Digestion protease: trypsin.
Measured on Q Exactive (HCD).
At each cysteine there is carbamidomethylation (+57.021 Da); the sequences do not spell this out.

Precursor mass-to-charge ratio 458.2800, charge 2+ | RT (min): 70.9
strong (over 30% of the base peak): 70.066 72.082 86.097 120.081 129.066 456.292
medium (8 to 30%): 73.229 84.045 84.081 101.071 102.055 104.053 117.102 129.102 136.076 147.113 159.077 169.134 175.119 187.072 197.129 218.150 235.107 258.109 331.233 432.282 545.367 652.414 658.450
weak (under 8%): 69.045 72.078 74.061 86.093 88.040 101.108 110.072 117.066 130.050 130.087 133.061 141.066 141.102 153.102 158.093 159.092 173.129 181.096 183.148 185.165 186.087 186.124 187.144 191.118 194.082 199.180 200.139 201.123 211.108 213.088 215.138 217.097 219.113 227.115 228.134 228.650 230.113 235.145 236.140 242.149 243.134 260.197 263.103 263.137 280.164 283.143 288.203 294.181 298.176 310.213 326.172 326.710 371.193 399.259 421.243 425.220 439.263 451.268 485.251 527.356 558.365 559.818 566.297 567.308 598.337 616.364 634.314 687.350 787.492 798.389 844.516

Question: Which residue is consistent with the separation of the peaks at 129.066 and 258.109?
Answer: Difference 129.043, in line with glutamate (E) (residue mass 129.043).

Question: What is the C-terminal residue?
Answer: K, that is, lysine.

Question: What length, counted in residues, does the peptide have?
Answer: Length: 9 residues.

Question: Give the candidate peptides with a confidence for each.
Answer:
1. AGELLTLAK: secure, 99%

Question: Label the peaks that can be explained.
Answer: 147.113 -> y1, 218.150 -> y2, 331.233 -> y3, 432.282 -> y4, 545.367 -> y5, 658.450 -> y6, 787.492 -> y7, 844.516 -> y8, 129.066 -> b2, 258.109 -> b3, 371.193 -> b4, 129.102 -> y1-H2O, 130.087 -> y1-NH3, 200.139 -> y2-H2O, 201.123 -> y2-NH3, 527.356 -> y5-H2O, 101.071 -> a2, 230.113 -> a3, 399.259 -> int(LTLA), 74.061 -> imm T, 84.045 -> imm E-H2O, 84.081 -> imm K-NH3, 86.097 -> imm L/I, 101.108 -> imm K, 102.055 -> imm E

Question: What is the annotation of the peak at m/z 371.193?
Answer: m/z 371.193 is labelled b4, which refers to the first 4 residues (AGEL), charge 1+.